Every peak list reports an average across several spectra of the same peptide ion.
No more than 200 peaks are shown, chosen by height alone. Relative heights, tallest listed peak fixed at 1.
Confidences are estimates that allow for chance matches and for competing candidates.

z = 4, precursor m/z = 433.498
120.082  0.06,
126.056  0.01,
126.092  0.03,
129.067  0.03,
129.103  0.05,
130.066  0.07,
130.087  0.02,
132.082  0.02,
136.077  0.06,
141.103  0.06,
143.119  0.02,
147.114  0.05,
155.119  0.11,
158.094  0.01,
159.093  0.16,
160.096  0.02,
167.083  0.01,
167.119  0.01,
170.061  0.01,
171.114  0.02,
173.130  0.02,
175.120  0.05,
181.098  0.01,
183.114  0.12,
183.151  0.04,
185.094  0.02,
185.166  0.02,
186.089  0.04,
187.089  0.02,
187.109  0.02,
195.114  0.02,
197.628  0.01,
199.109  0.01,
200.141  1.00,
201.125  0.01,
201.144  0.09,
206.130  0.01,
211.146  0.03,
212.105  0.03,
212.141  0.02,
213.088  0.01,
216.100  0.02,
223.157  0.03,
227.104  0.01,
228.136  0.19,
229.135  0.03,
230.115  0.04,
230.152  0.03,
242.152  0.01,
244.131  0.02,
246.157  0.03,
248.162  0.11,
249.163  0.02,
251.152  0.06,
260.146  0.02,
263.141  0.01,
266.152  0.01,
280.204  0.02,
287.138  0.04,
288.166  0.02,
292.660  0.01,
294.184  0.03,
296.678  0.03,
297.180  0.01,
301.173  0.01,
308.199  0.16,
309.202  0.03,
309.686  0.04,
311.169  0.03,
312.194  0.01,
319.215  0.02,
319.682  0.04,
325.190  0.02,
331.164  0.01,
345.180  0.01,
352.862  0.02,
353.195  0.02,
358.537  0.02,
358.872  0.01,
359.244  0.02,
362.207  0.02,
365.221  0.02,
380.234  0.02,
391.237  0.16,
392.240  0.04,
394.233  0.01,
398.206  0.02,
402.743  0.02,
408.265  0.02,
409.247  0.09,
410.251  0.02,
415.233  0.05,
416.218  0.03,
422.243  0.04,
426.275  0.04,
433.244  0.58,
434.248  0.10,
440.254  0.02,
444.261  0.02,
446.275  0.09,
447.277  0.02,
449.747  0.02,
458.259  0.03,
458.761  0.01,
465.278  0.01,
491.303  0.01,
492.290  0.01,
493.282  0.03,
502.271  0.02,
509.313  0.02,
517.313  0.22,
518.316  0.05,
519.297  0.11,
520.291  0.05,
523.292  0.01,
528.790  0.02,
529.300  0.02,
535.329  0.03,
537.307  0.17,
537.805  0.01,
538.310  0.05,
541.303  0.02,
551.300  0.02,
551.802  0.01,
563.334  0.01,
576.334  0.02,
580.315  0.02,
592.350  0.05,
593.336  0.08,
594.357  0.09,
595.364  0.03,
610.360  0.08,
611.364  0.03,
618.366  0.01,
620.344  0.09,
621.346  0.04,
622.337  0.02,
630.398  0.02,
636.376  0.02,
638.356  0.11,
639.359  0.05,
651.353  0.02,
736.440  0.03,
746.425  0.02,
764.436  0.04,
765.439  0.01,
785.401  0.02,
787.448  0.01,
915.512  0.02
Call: RKPEYLQWLASLAR (confidence 99%)
Chemical formula: C80H127N23O20 | Cleavages seen: 8 of 13 | Protein match: Selenocysteine-specific elongation factor (selB, P14081) | Location: 348-361 | Organism: Escherichia coli | Order not shown by the fragments: R1-L6
Identified fragments:
517.313 → y5
159.093 → imm(W)
446.275 → y4
136.077 → imm(Y)
175.120 → y1
518.316 → y5 iso1
458.259 → b7^2
246.157 → y2
551.300 → b8^2
915.512 → b7
359.244 → y3
447.277 → y4 iso1
630.398 → y6
449.747 → b7-NH3^2
160.096 → imm(W) iso1
394.233 → b6^2
551.802 → b8^2 iso1
158.094 → y1-NH3
458.761 → b7^2 iso1
787.448 → b6

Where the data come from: The sample comes from Escherichia coli. Fragmentation was done with HCD.